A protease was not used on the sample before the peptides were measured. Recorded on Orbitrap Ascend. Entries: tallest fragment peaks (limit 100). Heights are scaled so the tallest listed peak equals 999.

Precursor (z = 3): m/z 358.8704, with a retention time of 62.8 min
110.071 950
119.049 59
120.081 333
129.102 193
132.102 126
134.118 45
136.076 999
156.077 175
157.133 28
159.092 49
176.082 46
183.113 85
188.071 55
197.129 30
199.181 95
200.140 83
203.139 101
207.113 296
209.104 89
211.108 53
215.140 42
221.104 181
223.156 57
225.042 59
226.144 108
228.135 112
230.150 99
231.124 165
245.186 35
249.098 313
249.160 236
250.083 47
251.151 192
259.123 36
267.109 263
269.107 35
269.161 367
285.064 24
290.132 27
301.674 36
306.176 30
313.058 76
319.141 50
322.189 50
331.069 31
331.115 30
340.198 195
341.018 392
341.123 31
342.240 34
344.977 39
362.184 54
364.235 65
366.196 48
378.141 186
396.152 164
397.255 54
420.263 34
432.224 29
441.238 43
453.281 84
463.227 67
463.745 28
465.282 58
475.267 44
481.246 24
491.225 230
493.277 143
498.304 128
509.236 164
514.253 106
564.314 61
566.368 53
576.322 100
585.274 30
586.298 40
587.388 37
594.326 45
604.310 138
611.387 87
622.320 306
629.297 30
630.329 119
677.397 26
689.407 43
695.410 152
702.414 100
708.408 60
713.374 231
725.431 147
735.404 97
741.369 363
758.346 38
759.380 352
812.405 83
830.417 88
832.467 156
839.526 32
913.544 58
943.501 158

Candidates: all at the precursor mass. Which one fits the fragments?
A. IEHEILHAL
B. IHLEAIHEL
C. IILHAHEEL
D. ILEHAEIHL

IEHEILHAL, choice A. Matched b and y fragment ions: 11 for A, 7 for B, 2 for C and 5 for D.

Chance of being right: 0.99
Interpreted peaks: imm. H (110.071), b5 (622.320), b4-H2O (491.225), y3 (340.198), EHE-H2O internal (378.141), b4 (509.236), EHE internal (396.152), b8 (943.501), y7 (832.467), y6 (695.410), HEIL internal (493.277), b5-H2O (604.310), y1 (132.102), y2 (203.139), b6 (735.404), y4 (453.281), ILH internal (364.235), b3-H2O (362.184), y5 (566.368), y3-H2O (322.189), a5 (594.326), a2 (215.140), y6-H2O (677.397)